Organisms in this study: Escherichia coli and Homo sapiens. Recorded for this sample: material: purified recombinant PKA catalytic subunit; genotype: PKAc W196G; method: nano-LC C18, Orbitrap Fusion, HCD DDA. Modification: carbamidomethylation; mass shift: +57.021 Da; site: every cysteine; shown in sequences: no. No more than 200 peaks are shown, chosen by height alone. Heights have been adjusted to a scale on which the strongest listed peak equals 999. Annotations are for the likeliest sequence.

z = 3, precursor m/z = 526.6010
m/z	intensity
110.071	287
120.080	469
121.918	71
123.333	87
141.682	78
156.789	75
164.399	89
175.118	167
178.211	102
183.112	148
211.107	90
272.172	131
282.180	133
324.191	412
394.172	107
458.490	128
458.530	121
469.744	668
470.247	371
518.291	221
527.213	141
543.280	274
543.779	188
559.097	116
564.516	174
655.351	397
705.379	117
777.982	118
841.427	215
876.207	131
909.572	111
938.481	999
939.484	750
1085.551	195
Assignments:
mz,ion
175.118,y1
518.291,y4
655.351,y5
841.427,y6
938.481,y7
469.744,y7²⁺
1085.551,y8
543.280,y8²⁺
282.180,b3-H3PO4
394.172,int(S[+79.9663]LL)
110.071,immonium H
120.080,immonium F
470.247,y7²⁺ 13C
543.779,y8²⁺ 13C
939.484,y7 13C
Leading candidate: VS[+79.9663]LLFPWHTLER [99%]
Modified residues: phosphorylation on S2
Formula: C72H109N18O20P
Error: +0.5 ppm
Explained intensity: 69%
Cleavages seen: 6 of 11
Neutral mass: 1576.781 Da
Order not fixed by the main ion series: V1-L4, T9-E11